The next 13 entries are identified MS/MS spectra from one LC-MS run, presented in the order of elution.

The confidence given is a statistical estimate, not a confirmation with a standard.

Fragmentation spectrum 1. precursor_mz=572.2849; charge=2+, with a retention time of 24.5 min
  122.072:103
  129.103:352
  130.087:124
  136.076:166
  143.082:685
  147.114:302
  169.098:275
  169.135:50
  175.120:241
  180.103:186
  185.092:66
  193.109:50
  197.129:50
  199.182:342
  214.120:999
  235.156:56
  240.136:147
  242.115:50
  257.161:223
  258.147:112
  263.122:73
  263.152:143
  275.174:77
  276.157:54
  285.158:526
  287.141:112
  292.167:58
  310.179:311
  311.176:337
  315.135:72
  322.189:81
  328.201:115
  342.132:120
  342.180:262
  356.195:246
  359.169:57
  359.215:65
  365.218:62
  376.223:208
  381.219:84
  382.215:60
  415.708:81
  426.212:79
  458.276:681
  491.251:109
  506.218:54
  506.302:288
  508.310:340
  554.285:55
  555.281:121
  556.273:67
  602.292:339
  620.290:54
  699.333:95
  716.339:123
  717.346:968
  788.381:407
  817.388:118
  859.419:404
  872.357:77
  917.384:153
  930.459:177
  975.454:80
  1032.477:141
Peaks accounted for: y1 = 147.114, y3 = 275.174, y4 = 376.223, y5 = 491.251, y6 = 620.290, y7 = 717.346, y8 = 788.381, y9 = 859.419, y10 = 930.459, b2 = 143.082, b3 = 214.120, b4 = 285.158, b5 = 356.195, y1-H2O = 129.103, y1-NH3 = 130.087, y3-H2O = 257.161, y3-NH3 = 258.147, y7-H2O = 699.333, a5 = 328.201, internal-AP = 169.098, internal-AAP = 240.136, internal-PED = 342.132
Call: AAAAAAPEDTGAK (prob. 90%)
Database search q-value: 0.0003
Precursor neutral mass: 1142.555 Da

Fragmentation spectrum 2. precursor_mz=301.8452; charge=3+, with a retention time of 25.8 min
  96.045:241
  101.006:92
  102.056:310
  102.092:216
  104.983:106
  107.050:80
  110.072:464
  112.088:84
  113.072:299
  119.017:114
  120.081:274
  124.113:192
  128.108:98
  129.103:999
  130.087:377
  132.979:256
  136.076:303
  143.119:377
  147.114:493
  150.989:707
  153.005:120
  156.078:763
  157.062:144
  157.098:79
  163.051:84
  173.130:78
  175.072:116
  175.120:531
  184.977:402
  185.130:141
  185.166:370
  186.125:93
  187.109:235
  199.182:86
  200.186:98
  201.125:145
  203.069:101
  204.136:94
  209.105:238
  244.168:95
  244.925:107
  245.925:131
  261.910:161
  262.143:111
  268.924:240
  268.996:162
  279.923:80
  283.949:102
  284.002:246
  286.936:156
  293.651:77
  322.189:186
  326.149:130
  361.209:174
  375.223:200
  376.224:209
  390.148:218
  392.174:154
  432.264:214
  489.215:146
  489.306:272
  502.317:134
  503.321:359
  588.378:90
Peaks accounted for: y1 = 147.114, y2 = 262.143, y3 = 361.209, y4 = 489.306, y5 = 588.378, b2 = 201.125, y1-H2O = 129.103, y1-NH3 = 130.087, a2 = 173.130
Call: ISDVKVDK (prob. 90%)
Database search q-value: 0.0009
Precursor neutral mass: 902.514 Da

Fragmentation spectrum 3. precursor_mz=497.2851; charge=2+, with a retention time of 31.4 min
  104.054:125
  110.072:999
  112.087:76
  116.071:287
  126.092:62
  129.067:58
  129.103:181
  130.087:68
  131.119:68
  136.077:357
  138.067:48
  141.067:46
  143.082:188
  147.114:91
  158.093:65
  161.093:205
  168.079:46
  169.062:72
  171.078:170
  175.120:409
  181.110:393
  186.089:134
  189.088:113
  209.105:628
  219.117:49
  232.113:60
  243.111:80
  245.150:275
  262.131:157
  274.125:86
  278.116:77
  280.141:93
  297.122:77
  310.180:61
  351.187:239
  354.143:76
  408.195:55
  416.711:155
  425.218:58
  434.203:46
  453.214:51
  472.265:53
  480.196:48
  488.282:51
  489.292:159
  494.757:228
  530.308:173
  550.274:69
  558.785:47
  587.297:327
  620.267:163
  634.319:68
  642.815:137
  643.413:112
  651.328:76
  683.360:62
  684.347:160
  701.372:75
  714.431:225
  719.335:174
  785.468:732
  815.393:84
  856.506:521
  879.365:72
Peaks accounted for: y1 = 175.120, y6 = 530.308, y8 = 714.431, y9 = 785.468, y10 = 856.506, b2 = 209.105, b3 = 280.141, y1-NH3 = 158.093, b3-H2O = 262.131, a2 = 181.110, prec-H2O^2 = 488.282, internal-GA = 129.067, internal-AA = 143.082, internal-GAG = 186.089, imm H = 110.072, imm R-NH3 = 112.087
Call: HAAALGAGAVR (prob. 99%)
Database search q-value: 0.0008
Precursor neutral mass: 992.556 Da

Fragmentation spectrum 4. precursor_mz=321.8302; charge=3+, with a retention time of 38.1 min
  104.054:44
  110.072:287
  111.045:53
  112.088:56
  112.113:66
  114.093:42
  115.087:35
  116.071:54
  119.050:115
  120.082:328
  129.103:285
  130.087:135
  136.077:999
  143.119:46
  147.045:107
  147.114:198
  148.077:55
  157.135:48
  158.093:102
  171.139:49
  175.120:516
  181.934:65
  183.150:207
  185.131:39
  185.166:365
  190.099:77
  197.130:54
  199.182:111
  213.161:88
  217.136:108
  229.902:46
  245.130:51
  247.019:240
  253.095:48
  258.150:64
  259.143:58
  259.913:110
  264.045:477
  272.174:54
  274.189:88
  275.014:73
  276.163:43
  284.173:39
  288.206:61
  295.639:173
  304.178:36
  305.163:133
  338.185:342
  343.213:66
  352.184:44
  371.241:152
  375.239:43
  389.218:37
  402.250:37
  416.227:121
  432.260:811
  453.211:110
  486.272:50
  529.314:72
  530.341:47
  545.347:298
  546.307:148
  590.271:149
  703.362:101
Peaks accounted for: y1 = 175.120, y2 = 338.185, y3 = 453.211, y4 = 590.271, y4^2 = 295.639, y5 = 703.362, y5^2 = 352.184, y1-NH3 = 158.093, imm H = 110.072, imm R-NH3 = 112.088, imm Y = 136.077
Call: YPLHDYR (prob. 99%)
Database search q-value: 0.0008
Precursor neutral mass: 962.469 Da

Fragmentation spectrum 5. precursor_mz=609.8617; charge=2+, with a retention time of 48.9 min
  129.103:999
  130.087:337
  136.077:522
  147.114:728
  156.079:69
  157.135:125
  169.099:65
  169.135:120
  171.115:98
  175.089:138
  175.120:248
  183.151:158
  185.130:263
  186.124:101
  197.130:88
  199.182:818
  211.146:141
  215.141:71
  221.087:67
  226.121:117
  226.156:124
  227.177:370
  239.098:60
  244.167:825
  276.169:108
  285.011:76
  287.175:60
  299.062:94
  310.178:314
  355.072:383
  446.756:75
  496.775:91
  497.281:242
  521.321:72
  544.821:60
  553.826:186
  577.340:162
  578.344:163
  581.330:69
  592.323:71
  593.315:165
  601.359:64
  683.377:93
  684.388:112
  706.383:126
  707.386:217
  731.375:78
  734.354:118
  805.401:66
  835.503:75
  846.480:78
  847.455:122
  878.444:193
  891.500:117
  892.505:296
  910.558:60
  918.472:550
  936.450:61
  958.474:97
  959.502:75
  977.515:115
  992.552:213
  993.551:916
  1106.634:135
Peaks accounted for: y1 = 147.114, y2 = 310.178, y5 = 577.340, y6 = 706.383, y8 = 891.500, y9 = 992.552, y9^2 = 496.775, b2 = 227.177, y1-H2O = 129.103, y1-NH3 = 130.087, a2 = 199.182, internal-TGK = 287.175, imm Y = 136.077
Call: ILTGKEGPIYK (prob. 99%)
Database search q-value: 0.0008
Precursor neutral mass: 1217.709 Da

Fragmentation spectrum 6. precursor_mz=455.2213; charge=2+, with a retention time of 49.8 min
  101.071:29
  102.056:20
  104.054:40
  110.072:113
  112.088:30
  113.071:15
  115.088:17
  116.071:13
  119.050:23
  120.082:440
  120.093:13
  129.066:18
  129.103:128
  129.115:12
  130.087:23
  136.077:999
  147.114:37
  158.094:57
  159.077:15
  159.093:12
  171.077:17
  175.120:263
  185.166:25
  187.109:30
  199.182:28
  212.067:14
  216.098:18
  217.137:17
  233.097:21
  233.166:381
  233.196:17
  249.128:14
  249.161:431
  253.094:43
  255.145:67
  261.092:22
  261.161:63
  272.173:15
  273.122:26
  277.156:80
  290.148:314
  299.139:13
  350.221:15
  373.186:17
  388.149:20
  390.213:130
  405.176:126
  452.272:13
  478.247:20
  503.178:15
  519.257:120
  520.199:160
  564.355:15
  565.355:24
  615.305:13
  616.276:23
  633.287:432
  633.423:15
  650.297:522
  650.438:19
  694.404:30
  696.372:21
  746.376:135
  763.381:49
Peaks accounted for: y1 = 175.120, y2 = 290.148, y3 = 405.176, y4 = 520.199, y5 = 633.287, y6 = 746.376, b2 = 277.156, y1-NH3 = 158.094, y2-NH3 = 273.122, y3-NH3 = 388.149, y4-NH3 = 503.178, a2 = 249.161, imm R-NH3 = 112.088, imm R = 129.115, imm Y = 136.077
Call: YLIDDDR (prob. 99%)
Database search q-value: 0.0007
Precursor neutral mass: 908.428 Da

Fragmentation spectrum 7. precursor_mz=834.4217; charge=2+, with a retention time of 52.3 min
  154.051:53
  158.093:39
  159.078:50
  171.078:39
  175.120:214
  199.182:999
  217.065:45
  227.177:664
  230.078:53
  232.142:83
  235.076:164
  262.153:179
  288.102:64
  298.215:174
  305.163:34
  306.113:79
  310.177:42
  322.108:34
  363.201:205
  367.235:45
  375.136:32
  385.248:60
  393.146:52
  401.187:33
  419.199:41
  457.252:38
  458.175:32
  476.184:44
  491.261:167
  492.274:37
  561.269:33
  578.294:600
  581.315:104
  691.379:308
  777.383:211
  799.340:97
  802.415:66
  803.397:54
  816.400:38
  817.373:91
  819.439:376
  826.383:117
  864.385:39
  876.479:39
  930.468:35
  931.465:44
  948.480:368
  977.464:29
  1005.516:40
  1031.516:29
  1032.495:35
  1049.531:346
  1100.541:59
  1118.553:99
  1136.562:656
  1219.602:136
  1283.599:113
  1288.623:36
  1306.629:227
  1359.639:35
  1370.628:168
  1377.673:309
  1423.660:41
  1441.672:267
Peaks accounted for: y1 = 175.120, y2 = 262.153, y3 = 363.201, y4 = 491.261, y5 = 578.294, y6 = 691.379, y7 = 819.439, y8 = 948.480, y9 = 1049.531, y10 = 1136.562, y11 = 1283.599, y12 = 1370.628, y13 = 1441.672, b2 = 227.177, b3 = 298.215, b4 = 385.248, b9 = 977.464, y1-NH3 = 158.093, y5-NH3 = 561.269, y7-NH3 = 802.415, y8-H2O = 930.468, y9-H2O = 1031.516, y9-NH3 = 1032.495, y10-H2O = 1118.553, y11-CH4SO = 1219.602, y12-CH4SO = 1306.629, y13-CH4SO = 1377.673, y13-H2O = 1423.660, b4-H2O = 367.235, b12-NH3 = 1288.623, a2 = 199.182, internal-AS = 159.078, internal-SM[Oxidation]-H2O = 217.065, internal-SM[Oxidation] = 235.076, internal-ASM[Oxidation]-H2O = 288.102, internal-ASM[Oxidation] = 306.113, internal-SM[Oxidation]S = 322.108, internal-ASM[Oxidation]S = 393.146, internal-IASM[Oxidation] = 419.199
Call: LIASM[Oxidation]STEQLSQTSR (prob. 99%)
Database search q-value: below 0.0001
Precursor neutral mass: 1666.829 Da

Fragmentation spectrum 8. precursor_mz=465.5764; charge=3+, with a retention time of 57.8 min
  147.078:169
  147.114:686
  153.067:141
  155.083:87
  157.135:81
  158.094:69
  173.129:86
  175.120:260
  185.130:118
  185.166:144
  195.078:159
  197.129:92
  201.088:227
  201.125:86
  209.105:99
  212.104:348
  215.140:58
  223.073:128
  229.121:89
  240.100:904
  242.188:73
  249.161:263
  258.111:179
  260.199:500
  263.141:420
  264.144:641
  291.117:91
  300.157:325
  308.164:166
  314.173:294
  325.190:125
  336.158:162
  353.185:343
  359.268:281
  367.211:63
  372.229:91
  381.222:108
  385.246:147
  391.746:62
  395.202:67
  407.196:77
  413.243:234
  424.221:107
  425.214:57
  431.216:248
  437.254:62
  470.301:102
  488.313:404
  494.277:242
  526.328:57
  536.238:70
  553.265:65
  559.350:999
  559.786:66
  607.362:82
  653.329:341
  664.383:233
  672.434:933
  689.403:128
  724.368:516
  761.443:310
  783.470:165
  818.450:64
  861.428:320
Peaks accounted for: y1 = 175.120, y3 = 437.254, y5 = 653.329, y6 = 724.368, y7 = 861.428, y7^2 = 431.216, y10^2 = 559.786, y1-NH3 = 158.094, a2 = 249.161
Call: LYGSIHASEYVR (prob. 90%)
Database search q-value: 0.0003
Precursor neutral mass: 1393.707 Da

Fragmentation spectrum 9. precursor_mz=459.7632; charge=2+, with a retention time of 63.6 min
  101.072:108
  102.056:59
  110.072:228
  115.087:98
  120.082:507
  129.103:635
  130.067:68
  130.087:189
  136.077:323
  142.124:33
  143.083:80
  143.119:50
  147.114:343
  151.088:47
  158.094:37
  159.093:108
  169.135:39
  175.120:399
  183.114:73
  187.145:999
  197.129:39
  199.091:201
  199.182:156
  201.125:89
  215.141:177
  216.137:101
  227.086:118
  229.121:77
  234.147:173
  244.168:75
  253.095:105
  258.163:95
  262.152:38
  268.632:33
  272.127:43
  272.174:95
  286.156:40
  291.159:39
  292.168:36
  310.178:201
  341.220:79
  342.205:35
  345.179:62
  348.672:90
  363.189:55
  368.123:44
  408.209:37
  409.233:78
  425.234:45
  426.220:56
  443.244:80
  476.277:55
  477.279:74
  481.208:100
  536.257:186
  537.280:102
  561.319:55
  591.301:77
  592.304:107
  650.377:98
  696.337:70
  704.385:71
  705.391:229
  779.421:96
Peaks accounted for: y1 = 147.114, y2 = 234.147, y3 = 363.189, y4 = 476.277, y5 = 591.301, y6 = 704.385, y7^2 = 409.233, b2 = 215.141, b4 = 443.244, y1-H2O = 129.103, y1-NH3 = 130.087, y2-H2O = 216.137, y3-H2O = 345.179, b2-H2O = 197.129, b4-H2O = 425.234, a2 = 187.145, internal-LID = 342.205, imm E = 102.056
Call: TLIDIESK (prob. 99%)
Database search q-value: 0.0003
Precursor neutral mass: 917.512 Da

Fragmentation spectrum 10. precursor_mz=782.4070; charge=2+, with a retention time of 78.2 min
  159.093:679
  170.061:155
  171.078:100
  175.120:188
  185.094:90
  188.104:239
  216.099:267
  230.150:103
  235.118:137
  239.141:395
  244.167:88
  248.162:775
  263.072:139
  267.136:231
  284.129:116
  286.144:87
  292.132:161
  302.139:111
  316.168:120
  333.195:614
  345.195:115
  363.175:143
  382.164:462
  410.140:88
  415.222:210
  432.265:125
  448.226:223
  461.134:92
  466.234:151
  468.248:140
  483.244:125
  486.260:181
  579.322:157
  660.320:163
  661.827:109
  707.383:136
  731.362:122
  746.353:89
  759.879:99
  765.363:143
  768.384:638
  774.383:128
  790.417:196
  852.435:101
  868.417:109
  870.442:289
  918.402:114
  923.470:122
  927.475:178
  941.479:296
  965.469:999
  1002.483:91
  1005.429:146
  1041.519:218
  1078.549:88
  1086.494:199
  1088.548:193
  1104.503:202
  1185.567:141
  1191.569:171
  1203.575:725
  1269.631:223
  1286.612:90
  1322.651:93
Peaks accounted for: y1 = 175.120, y5 = 660.320, y6 = 731.362, y7 = 868.417, y8 = 965.469, y8^2 = 483.244, y9 = 1078.549, b3 = 302.139, b4 = 415.222, b5 = 486.260, b3-H2O = 284.129, b5-H2O = 468.248
Call: ATELAIPHAPDC[Carbamidomethyl]LR (prob. 99%)
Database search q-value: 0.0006
Precursor neutral mass: 1562.799 Da

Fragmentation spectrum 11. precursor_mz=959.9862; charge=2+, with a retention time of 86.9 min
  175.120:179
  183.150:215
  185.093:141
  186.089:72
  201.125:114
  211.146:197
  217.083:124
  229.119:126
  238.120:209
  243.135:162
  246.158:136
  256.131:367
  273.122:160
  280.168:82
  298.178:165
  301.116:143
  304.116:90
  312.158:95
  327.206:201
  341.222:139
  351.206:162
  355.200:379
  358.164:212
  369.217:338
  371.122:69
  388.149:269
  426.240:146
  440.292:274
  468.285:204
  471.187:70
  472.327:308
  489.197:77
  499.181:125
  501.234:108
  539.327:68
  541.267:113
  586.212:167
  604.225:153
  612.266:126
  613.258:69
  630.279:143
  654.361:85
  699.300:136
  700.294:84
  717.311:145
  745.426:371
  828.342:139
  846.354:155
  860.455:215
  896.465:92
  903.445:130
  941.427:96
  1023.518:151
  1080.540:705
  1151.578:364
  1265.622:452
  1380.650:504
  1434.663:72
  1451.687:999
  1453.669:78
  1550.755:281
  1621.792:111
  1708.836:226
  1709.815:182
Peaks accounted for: y1 = 175.120, y2 = 246.158, y4 = 472.327, y7 = 745.426, y8 = 860.455, y9 = 1023.518, y10 = 1080.540, y11 = 1151.578, y12 = 1265.622, y13 = 1380.650, y14 = 1451.687, y15 = 1550.755, y16 = 1621.792, y17 = 1708.836, y18^2 = 903.445, b2 = 211.146, b3 = 298.178, b4 = 369.217, b5 = 468.285, b6 = 539.327, y14-NH3 = 1434.663, b3-H2O = 280.168, b4-H2O = 351.206, a2 = 183.150, a4 = 341.222, a5 = 440.292, internal-PS = 185.093, internal-NA = 186.089, internal-DL-CO = 201.125, internal-DL = 229.119, internal-PSA-H2O = 238.120, internal-PSA = 256.131, internal-ADN = 301.116, internal-PSAV = 355.200, internal-PSAVA = 426.240, internal-PSAVAD = 541.267
Call: LPSAVADNAGYDSADLIAR (prob. 99%)
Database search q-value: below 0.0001
Precursor neutral mass: 1917.958 Da

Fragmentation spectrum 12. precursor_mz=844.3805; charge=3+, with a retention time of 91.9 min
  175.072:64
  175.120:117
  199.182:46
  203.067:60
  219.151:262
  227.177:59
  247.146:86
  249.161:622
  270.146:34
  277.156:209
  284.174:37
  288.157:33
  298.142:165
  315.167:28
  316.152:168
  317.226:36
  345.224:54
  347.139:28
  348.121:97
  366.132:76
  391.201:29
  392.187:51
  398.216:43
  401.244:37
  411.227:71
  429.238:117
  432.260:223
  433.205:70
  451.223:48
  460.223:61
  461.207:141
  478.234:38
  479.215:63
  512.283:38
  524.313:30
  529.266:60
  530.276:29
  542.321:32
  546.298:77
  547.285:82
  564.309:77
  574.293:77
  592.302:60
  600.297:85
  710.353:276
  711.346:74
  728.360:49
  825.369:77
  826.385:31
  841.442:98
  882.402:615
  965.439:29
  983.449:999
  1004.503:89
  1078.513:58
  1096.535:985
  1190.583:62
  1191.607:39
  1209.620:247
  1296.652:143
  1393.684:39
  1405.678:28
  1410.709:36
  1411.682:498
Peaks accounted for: y2 = 284.174, y3 = 398.216, y5 = 600.297, y6 = 728.360, y7 = 841.442, y8 = 1004.503, y9 = 1190.583, y11 = 1405.678, b2 = 247.146, a2 = 219.151
Call: VFSSDDATDSTSQWYLQAMNHK (prob. 90%)
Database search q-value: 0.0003
Precursor neutral mass: 2530.120 Da
Likely co-fragmented peptide: LYNSILTGDYDSAVR (2+, m/z 843.92): y1 = 175.120, b2 = 277.156, y3 = 345.224, b3 = 391.201, y4 = 432.260, b4 = 478.234, y5 = 547.285, y6 = 710.353, y8 = 882.402, y9 = 983.449, y10 = 1096.535, y11 = 1209.620, y12 = 1296.652

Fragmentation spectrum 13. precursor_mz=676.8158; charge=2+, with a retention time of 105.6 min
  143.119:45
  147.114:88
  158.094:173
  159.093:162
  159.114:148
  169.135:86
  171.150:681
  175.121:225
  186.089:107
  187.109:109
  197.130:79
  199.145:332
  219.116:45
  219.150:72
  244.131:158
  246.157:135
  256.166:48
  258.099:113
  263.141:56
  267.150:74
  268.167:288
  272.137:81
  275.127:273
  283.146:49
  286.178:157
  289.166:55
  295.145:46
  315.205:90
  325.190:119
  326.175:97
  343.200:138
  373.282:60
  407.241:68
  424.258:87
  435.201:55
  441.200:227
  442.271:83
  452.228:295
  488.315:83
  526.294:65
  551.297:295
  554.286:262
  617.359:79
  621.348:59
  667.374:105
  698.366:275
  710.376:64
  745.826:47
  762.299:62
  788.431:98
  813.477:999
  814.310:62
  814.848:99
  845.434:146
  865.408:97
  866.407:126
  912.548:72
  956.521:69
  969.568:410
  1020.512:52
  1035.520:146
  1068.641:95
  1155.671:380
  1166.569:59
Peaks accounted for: y1 = 175.121, y2 = 246.157, y5 = 621.348, y7 = 865.408, y9 = 1035.520, y10 = 1166.569, y1-NH3 = 158.094
Call: DAMGIEDLFDAR (prob. 90%)
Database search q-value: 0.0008
Precursor neutral mass: 1351.617 Da

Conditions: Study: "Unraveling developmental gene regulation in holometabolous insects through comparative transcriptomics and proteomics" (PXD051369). Sample origin: Bombyx mori. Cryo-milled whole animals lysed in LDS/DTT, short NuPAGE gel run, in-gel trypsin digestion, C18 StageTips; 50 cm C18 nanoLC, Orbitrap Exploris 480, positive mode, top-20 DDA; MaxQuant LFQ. Conditions of this sample: material: whole animal; time: egg, freshly laid (white); stage: egg. The enzyme used for digestion was trypsin. Instrument: Orbitrap Exploris 480, HCD.